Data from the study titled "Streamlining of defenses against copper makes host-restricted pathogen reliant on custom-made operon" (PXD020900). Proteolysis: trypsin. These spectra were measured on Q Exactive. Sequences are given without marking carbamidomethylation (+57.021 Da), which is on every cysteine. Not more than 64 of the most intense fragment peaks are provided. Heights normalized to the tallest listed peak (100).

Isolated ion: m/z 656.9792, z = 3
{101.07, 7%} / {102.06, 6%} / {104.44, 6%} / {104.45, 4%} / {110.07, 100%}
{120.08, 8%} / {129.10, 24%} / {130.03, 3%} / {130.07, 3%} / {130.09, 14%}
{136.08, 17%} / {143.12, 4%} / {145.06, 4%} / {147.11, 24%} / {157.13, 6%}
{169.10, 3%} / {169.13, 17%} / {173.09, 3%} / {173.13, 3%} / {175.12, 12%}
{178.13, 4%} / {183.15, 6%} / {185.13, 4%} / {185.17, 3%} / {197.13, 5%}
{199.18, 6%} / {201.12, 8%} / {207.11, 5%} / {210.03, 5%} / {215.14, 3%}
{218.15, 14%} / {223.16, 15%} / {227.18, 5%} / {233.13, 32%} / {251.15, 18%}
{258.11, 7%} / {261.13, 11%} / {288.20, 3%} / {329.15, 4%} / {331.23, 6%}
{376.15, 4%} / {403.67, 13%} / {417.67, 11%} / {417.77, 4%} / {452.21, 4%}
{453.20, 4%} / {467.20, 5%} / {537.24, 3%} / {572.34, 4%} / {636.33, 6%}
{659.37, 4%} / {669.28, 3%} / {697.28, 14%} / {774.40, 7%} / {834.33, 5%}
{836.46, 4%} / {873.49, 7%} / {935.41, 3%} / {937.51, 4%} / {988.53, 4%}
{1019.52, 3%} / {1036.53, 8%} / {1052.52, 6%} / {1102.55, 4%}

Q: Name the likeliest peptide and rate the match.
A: HLDGNCHVYVDAAADLAK (99%)

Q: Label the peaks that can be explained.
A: 110.07 -> imm. H, 129.10 -> y1-H2O, 147.11 -> y1, 251.15 -> b2, 136.08 -> imm. Y, 223.16 -> a2, 130.09 -> y1-NH3, 218.15 -> y2, 697.28 -> b6, 417.67 -> b7^2+, 1036.53 -> y10, 201.12 -> y2-NH3, 774.40 -> y8, 258.11 -> int DAA, 157.13 -> int LA-CO, 331.23 -> y3, 834.33 -> b7, 467.20 -> b8^2+, 185.13 -> int LA, 329.15 -> int DAAA, 659.37 -> y7, 537.24 -> b5, 669.28 -> a6
Likely co-fragmented peptide: M(+15.99)LDTTVALM(+15.99)SAK, charge 2, m/z 656.83; its peaks: 261.13 -> b2, 376.15 -> b3, 836.46 -> y8, 937.51 -> y9, 1052.52 -> y10